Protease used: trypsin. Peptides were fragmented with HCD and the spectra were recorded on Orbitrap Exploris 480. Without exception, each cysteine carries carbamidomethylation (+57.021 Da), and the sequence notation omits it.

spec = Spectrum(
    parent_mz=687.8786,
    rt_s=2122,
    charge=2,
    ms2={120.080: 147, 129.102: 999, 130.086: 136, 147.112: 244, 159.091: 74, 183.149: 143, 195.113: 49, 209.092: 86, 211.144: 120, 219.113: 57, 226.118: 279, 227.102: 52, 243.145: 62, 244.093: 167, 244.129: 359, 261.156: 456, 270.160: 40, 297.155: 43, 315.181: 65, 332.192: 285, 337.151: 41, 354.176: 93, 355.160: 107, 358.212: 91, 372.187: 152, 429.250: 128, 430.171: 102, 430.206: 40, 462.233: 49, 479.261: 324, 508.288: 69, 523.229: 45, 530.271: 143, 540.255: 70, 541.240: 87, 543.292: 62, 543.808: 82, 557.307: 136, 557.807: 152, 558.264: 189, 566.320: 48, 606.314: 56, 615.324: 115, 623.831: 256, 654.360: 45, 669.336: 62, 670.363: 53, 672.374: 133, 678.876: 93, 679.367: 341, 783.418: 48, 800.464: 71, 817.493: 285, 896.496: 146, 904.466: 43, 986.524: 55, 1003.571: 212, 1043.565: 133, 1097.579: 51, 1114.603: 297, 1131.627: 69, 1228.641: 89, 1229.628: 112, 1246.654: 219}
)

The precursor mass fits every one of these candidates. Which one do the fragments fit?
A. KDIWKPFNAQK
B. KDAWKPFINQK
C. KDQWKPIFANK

Candidate C, KDQWKPIFANK. Matched b and y ions stand at 8 for A, 7 for B and 19 for C.

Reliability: near certain
Peak assignments: y_1 = 147.112; y_2 = 261.156; y_3 = 332.192; y_4 = 479.261; y_7 = 817.493; y_8 = 1003.571; y_9 = 1131.627; y_9^2 = 566.320; y_10 = 1246.654; y_10^2 = 623.831; b_2 = 244.129; b_3 = 372.187; b_4 = 558.264; b_6 = 783.418; b_7 = 896.496; b_8 = 1043.565; b_9 = 1114.603; b_9^2 = 557.807; b_10 = 1228.641; y_1-H2O = 129.102; y_1-NH3 = 130.086; y_2-H2O = 243.145; y_4-NH3 = 462.233; y_6-NH3 = 672.374; y_7-NH3 = 800.464; y_10-NH3 = 1229.628; y_10-NH3^2 = 615.324; b_2-H2O = 226.118; b_2-NH3 = 227.102; b_3-H2O = 354.176; b_3-NH3 = 355.160; b_4-H2O = 540.255; b_4-NH3 = 541.240; b_5-NH3 = 669.336; b_9-NH3 = 1097.579; b_10-NH3^2 = 606.314; a_4 = 530.271; prec-H2O^2 = 678.876; prec-NH3^2 = 679.367; int. PI-CO = 183.149; int. PI = 211.144; int. FA = 219.113; int. DQ = 244.093; int. WK = 315.181; int. PIF = 358.212; int. PIFA = 429.250; int. DQW = 430.171; int. PIFAN = 543.292; Imm-F = 120.080; Imm-W = 159.091